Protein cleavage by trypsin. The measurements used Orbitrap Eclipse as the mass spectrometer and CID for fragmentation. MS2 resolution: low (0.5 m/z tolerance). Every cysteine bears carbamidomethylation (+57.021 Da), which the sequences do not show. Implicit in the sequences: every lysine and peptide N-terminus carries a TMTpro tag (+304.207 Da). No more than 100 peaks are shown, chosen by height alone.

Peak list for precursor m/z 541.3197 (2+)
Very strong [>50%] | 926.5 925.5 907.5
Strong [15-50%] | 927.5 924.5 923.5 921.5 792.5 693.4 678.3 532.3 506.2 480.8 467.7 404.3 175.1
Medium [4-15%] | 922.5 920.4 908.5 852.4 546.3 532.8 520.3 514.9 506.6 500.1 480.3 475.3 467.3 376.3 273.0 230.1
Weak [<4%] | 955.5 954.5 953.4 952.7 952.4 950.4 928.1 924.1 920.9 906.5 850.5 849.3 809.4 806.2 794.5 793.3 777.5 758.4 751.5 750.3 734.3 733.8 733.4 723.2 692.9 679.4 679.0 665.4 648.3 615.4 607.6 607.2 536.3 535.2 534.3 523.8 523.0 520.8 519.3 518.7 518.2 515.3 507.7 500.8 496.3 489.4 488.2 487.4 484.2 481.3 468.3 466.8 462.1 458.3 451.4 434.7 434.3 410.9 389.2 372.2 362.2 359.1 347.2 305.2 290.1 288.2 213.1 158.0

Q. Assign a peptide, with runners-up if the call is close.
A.
1. VAAFVDR 99%

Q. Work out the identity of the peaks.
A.
175.1	y1
536.3	y4
678.3	y6
404.3	b1
475.3	b2
546.3	b3
693.4	b4
792.5	b5
907.5	b6
158.0	y1-NH3
273.0	y2-NH3
372.2	y3-NH3
376.3	a1
532.3	parent-H2O²⁺
793.3	b5 13C
908.5	b6 13C